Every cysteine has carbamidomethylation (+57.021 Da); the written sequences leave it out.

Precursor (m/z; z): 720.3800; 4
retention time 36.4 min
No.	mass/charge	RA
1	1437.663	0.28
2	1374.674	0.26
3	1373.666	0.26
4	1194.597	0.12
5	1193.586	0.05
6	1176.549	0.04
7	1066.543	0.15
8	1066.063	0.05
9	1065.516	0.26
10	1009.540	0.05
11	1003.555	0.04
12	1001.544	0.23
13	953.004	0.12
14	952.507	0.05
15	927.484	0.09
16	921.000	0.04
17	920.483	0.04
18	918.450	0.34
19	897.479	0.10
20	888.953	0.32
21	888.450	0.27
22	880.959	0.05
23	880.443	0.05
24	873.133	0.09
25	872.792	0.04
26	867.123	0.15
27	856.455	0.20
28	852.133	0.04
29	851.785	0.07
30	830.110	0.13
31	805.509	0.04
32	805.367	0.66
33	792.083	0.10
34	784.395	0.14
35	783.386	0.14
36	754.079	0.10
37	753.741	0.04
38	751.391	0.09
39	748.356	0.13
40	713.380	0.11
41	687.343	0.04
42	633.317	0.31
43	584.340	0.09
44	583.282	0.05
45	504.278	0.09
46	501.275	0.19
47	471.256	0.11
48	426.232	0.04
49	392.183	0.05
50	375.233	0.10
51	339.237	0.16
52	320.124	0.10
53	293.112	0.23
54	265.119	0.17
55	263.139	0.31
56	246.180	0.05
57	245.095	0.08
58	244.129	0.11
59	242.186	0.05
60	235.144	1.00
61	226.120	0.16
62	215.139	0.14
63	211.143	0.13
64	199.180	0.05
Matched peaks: 375.23 = y3 +TVR; 504.28 = y4 +E; 633.32 = y5 +E; 805.37 = y7 +GD; 918.45 = y8 +L; 1065.52 = y9 +F; 1193.59 = y10 +Q; 1437.66 = y12 +PM[Oxidation]; 783.39 = y13^2 +K; 888.45 = y15^2 +PI; 952.51 = y16^2 +K; 1066.06 = y18^2 +NL; 753.74 = y19^3 +K; 792.08 = y20^3 +D; 872.79 = y22^3 +EL; 263.14 = b2 +VY; 392.18 = b3 +E; 244.13 = y4-NH3^2; 1176.55 = y10-NH3; 1373.67 = y12-CH4SO; 856.46 = y15-CH4SO^2; 235.14 = a2; 211.14 = internal PI; 242.19 = internal LK; 245.10 = internal PM[Oxidation]; 265.12 = internal YE-CO; 293.11 = internal YE; 339.24 = internal LKP; 471.26 = internal LDKN; 754.08 = y19^3 13C; 873.13 = y22^3 13C; 888.95 = y15^2 13C; 1374.67 = y12-CH4SO 13C
Match: VYELDKNLKPIKPM[Oxidation]QFLGDEETVR
Reliability: 0.99
Matched intensity: 69%
Precursor neutral mass: 2877.491 Da
Order taken from the database: V1-Y2, N7-L8, P10-I11, P13-M14, G18-D19, T22-R24

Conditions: Sample: Homo sapiens. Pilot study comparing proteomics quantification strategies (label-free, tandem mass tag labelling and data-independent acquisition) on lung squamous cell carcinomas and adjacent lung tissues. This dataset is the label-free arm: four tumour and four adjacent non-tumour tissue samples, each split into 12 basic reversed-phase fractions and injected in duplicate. Recorded for this sample: material: lung tissue; clinical group: lung squamous cell carcinoma tumor; method: label-free LC-MS/MS, Q Exactive, basic reversed-phase fractionation; fraction: bRPLC fraction 08. The method of fragmentation was HCD.